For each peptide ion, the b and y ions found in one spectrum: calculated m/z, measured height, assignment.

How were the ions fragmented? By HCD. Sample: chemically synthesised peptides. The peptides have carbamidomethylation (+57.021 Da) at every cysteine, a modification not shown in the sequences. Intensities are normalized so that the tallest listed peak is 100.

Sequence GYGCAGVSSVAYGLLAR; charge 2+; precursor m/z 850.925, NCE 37
175.119 18.9 (y1)
221.092 18.6 (b2)
246.156 5.7 (y2)
278.114 9.8 (b3)
359.240 6.5 (y3)
438.144 1.3 (b4)
509.181 1.5 (b5)
529.346 14.1 (y5)
566.203 1.2 (b6)
692.409 16.6 (y6)
763.446 31.7 (y7)
862.515 13.9 (y8)
949.547 27.7 (y9)
1036.579 100.0 (y10)
1135.647 19.3 (y11)
1192.668 62.0 (y12)
1263.706 31.4 (y13)
1423.736 1.1 (y14)
1480.758 5.0 (y15)

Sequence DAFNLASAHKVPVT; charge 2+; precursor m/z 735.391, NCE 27
110.071 0.4 (Imm-H)
120.066 1.1 (y1)
187.071 8.9 (b2)
219.134 3.8 (y2)
316.187 100.0 (y3)
334.140 14.0 (b3)
415.255 7.9 (y4)
419.743 0.8 (y8²⁺)
448.183 22.1 (b4)
455.261 1.2 (y9²⁺)
511.803 2.7 (y10²⁺)
528.267 1.9 (b10²⁺)
543.350 8.6 (y5)
561.267 17.5 (b5)
568.825 11.0 (y11²⁺)
577.801 13.8 (b11²⁺)
626.328 17.4 (b12²⁺)
632.304 4.9 (b6)
642.359 9.4 (y12²⁺)
675.862 26.8 (b13²⁺)
677.878 5.1 (y13²⁺)
680.409 8.9 (y6)
751.446 4.4 (y7)
838.478 10.8 (y8)
909.515 16.3 (y9)
927.432 5.0 (b9)
1022.599 4.4 (y10)
1055.527 13.9 (b10)
1154.595 45.5 (b11)
1283.711 0.6 (y12)
1350.716 0.3 (b13)

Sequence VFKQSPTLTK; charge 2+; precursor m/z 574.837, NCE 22
147.113 7.0 (y1)
247.144 17.8 (b2)
248.160 9.5 (y2)
361.245 2.6 (y3)
375.239 11.1 (b3)
451.769 100.0 (y8²⁺)
503.298 17.6 (b4)
525.303 45.5 (y9²⁺)
559.345 11.3 (y5)
590.330 5.8 (b5)
646.377 27.6 (y6)
774.436 50.8 (y7)
788.430 1.9 (b7)
901.514 6.2 (b8)
902.531 36.4 (y8)
1002.562 6.3 (b9)
1049.599 1.8 (y9)

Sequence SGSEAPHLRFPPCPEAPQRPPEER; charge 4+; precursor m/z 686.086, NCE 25
145.061 5.7 (b2)
175.119 5.0 (y1)
232.093 5.9 (b3)
304.162 9.6 (y2)
361.135 4.1 (b4)
432.173 7.7 (b5)
435.890 2.8 (y11³⁺)
468.238 7.8 (b9²⁺)
504.765 3.1 (y8²⁺)
540.283 12.2 (y9²⁺)
541.773 12.5 (b10²⁺)
553.935 16.4 (y14³⁺)
590.299 14.6 (b11²⁺)
627.310 2.4 (y5)
653.331 22.2 (y11²⁺)
654.992 4.3 (y16³⁺)
692.686 4.7 (y17³⁺)
705.678 4.9 (b19³⁺)
718.841 9.3 (b13²⁺)
733.346 3.9 (y12²⁺)
738.373 8.3 (y18³⁺)
770.724 100.0 (y19³⁺)
781.873 24.6 (y13²⁺)
794.403 32.4 (y20³⁺)
813.394 8.9 (b22³⁺)
830.399 13.5 (y14²⁺)
837.417 14.5 (y21³⁺)
856.408 9.2 (b23³⁺)
866.427 12.9 (y22³⁺)
867.407 7.2 (b16²⁺)
885.435 7.8 (y23³⁺)
1082.538 4.8 (b10)

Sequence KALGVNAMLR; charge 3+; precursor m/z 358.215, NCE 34
175.119 100.0 (y1)
200.139 4.6 (b2)
210.125 1.8 (y3²⁺)
288.203 79.5 (y2)
292.182 3.7 (b6²⁺)
313.223 8.2 (b3)
370.245 41.7 (b4)
419.243 35.8 (y3)
469.313 14.7 (b5)
490.281 23.8 (y4)
583.356 5.4 (b6)
604.324 11.0 (y5)
654.393 1.4 (b7)

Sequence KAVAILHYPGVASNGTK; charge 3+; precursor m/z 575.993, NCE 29
147.113 30.4 (y1)
200.139 6.7 (b2)
367.240 56.2 (b7²⁺)
415.722 52.9 (y9²⁺)
419.225 4.4 (y4)
448.771 26.8 (b8²⁺)
483.329 4.5 (b5)
497.254 9.7 (y10²⁺)
506.257 6.7 (y5)
565.783 7.7 (y11²⁺)
577.294 12.6 (y6)
596.413 25.2 (b6)
622.325 11.3 (y12²⁺)
678.867 6.4 (y13²⁺)
714.386 13.3 (y14²⁺)
763.920 32.3 (y15²⁺)
799.438 34.2 (y16²⁺)
830.437 100.0 (y9)
896.535 17.5 (b8)
993.500 14.8 (y10)